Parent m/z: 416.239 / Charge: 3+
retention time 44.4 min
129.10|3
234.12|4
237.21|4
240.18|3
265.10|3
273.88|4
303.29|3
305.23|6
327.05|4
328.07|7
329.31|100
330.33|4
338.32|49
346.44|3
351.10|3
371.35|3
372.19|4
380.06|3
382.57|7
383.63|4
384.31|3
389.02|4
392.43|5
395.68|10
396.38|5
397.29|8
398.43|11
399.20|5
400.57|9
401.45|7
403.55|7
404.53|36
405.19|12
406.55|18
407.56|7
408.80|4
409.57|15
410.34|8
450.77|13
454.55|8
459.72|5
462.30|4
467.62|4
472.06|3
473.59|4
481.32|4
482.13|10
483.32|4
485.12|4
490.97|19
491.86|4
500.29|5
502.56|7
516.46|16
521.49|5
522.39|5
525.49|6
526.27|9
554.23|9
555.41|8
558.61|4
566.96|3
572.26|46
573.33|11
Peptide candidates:
* NTIKDEKIASK (medium)
* NTLKDEKIASK (very low)
The I/L forms fit the peaks equally well.
Precursor neutral mass: 1245.695 Da
Fragment ions under the best match: 234.12: y2, 305.23: y3, 329.31: b3, 338.32: y6^2+, 395.68: y7^2+, 450.77: y8-18^2+, 516.46: y9^2+, 554.23: b5-18, 572.26: b5, 573.33: b5 isotope

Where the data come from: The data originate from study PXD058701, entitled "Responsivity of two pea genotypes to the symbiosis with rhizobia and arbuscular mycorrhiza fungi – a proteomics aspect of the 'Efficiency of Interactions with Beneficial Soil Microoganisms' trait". The sample was obtained from Lathyrus oleraceus. The sample: strain: k-3358 (low responsive); material: root; treatment: Rhizobium leguminosarum bv. viciae RCAM 1026 + arbuscular mycorrhizal fungi; time: 4 weeks growth; medium: non-sterile soil. The proteins were cleaved with trypsin. The fragmentation method was CID, and the measurements were made on LTQ Orbitrap. Fragment m/z values are accurate only to about 0.5.